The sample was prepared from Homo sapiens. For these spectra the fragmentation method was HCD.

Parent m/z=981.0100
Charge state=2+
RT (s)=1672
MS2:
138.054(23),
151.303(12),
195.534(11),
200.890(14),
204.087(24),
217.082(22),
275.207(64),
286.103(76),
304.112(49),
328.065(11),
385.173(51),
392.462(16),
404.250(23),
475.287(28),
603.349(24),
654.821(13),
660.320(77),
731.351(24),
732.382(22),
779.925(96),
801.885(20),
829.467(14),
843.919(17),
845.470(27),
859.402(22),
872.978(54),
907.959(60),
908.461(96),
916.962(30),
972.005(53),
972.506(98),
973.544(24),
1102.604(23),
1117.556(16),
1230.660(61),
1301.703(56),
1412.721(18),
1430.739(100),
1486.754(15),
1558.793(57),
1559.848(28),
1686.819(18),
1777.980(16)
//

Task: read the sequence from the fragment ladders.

Given a precursor m/z of 981.0100 and a charge of 2+, the neutral mass equals 1960.005 Da.

The y ladder begins at 19.018 (water plus a proton) and is read from the C-terminus:
y2 275.207: +256.189 = possibly K + K
y3 404.250: +129.043 = E
y4 475.287: +71.037 = A
y5 603.349: +128.062 = Q
y6 732.382: +129.033 = E
y7 845.470: +113.088 = L/I
y9 1102.604: +257.134 = possibly A + W, or E + K, or R + T (order not shown)
y10 1230.660: +128.056 = Q
y11 1301.703: +71.043 = A
y12 1430.739: +129.036 = E
MH+ minus the last y ion: 530.27 = an unassigned stretch

b series (read from the N-terminus; start 1.007, a proton):
b2 217.082: +216.075 = possibly D + T, or E + S (order not shown)
b3 304.112: +87.030 = S
b? 660.320: +356.208 = an unassigned stretch
b? 731.351: +71.031 = A
b? 859.402: +128.051 = Q
b? 1686.819: +827.417 = an unassigned stretch
Last b -> MH+ - H2O (whole peptide): 256.18 = possibly K + K

Joining the ladders at b 304.112 and y 1430.739: 227.17 = possibly K + V (order not shown)

Together the steps give [216.075]S[227.17]EAQ[257.134]LEQAE[256.189], with each open stretch written as its mass. Read L as L or I.

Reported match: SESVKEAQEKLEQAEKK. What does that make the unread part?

- SE: calculated 216.075, observed 216.075
- VK: calculated 227.163, observed 227.17
- EK: calculated 257.138, observed 257.134
- KK: calculated 256.190, observed 256.189
Calculated mass 1960.011 Da; observed 1960.005 Da.

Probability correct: 0.99
Identified fragments:
m/z 217.082: b2+
m/z 275.207: y2+
m/z 286.103: b3-H2O+
m/z 304.112: b3+
m/z 385.173: b4-H2O+
m/z 404.250: y3+
m/z 475.287: y4+
m/z 603.349: y5+
m/z 660.320: b6+
m/z 731.351: b7+
m/z 732.382: y6+
m/z 779.925: y13++
m/z 829.467: y14++
m/z 843.919: b15++
m/z 845.470: y7+
m/z 859.402: b8+
m/z 872.978: y15++
m/z 907.959: b16++
m/z 908.461: b16++ M+1
m/z 972.005: parent-H2O++
m/z 972.506: parent-NH3++
m/z 1102.604: y9+
m/z 1230.660: y10+
m/z 1301.703: y11+
m/z 1412.721: y12-H2O+
m/z 1430.739: y12+
m/z 1486.754: b13+
m/z 1686.819: b15+